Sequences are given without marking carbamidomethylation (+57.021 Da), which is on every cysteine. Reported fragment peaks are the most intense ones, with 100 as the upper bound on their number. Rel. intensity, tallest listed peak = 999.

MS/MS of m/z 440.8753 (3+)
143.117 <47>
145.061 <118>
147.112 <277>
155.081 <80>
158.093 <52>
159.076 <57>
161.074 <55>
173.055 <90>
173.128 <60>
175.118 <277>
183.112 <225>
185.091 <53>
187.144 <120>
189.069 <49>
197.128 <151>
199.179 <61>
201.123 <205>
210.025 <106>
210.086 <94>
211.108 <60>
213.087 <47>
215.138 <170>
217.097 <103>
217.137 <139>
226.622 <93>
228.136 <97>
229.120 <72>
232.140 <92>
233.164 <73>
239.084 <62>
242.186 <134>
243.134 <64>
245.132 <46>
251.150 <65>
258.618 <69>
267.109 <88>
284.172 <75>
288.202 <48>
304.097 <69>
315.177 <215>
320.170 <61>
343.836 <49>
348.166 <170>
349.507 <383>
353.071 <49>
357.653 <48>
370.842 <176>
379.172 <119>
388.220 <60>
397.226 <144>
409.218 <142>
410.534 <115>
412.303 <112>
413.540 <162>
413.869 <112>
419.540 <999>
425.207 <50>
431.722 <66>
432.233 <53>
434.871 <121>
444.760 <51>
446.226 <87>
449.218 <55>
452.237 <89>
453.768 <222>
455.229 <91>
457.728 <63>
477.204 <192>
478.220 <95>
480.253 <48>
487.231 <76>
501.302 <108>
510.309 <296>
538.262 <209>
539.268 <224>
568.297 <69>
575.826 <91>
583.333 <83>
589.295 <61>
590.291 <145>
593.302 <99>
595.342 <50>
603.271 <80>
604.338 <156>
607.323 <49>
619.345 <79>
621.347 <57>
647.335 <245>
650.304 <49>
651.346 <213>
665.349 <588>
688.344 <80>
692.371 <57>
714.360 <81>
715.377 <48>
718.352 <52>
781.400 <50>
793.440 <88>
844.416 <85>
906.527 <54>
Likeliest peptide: (pyro)-QVHEIQSHM(ox)GR
Estimated confidence: 99%
Chemical formula: C54H85N19O18S
Precursor error: +0.0 ppm
Matched intensity: 33%
Cleavages seen: 9 of 10
From protein: Golgi SNAP receptor complex member 2 (Gosr2, A0A8C2MW78)
Protein positions: 11-21
Protein's organism: Cricetulus griseus
Measured neutral mass: 1319.604 Da
What each peak is:
y1+ 175.118
y2+ 232.140
y3+ 379.172
y4++ 258.618
y5+ 603.271
y7+ 844.416
y8++ 487.231
y9+++ 370.842
b2+ 211.108
b3+ 348.166
b4+ 477.204
b5+ 590.291
b6+ 718.352
y1-NH3+ 158.093
y3-CH4SO+ 315.177
y4-CH4SO+ 452.237
y4-CH4SO++ 226.622
y5-CH4SO+ 539.268
y6-NH3++ 357.653
y8-CH4SO++ 455.229
y8-H2O++ 478.220
a2+ 183.112
a3+ 320.170
precursor-CH4SO+++ 419.540
precursor-H2O+++ 434.871

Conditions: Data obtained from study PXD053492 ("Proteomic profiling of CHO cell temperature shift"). This one is from Cricetulus griseus. Recorded for this sample: strain: CHO-K1 (monoclonal antibody producing); material: cells; medium: SFM-II; treatment: temperature shift to 31 °C. The peptides result from digestion with trypsin. Instrument: Orbitrap Eclipse; fragmentation: HCD.